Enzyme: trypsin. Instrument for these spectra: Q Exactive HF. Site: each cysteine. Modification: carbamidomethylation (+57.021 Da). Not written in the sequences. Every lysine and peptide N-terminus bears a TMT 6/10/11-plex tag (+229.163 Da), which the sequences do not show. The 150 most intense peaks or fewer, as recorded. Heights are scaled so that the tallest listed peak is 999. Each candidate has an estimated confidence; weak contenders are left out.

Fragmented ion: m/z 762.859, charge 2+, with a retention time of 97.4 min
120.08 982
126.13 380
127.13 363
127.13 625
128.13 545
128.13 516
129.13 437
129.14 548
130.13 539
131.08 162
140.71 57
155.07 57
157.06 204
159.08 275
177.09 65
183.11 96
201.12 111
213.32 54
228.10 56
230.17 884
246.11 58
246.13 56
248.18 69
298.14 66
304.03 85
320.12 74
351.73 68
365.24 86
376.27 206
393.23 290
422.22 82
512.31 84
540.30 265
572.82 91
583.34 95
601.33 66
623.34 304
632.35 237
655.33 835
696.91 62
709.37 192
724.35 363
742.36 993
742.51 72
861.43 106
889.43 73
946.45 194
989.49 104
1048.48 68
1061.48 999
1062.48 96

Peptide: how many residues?
12 amino acid residues.

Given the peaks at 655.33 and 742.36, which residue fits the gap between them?
The gap is 87.03, which matches serine (S), residue mass 87.03.

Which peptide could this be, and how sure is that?
YFDSFGDLSSAS
P(correct): 0.99
Other contenders: none close

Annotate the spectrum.
120.08 is F immonium, 126.13 is tag reporter, 127.13 is tag reporter, 127.13 is tag reporter, 128.13 is tag reporter, 128.13 is tag reporter, 129.13 is tag reporter, 129.14 is tag reporter, 130.13 is tag reporter, 159.08 is y2-H2O, 177.09 is y2, 183.11 is int(LS-H2O), 201.12 is int(LS), 230.17 is intact tag, 246.11 is y3-H2O, 320.12 is int(FGD), 365.24 is a1, 393.23 is b1, 512.31 is a2, 540.30 is b2, 655.33 is b3, 724.35 is b4-H2O, 742.36 is b4, 861.43 is a5, 889.43 is b5, 946.45 is b6, 1061.48 is b7, 1062.48 is b7 iso1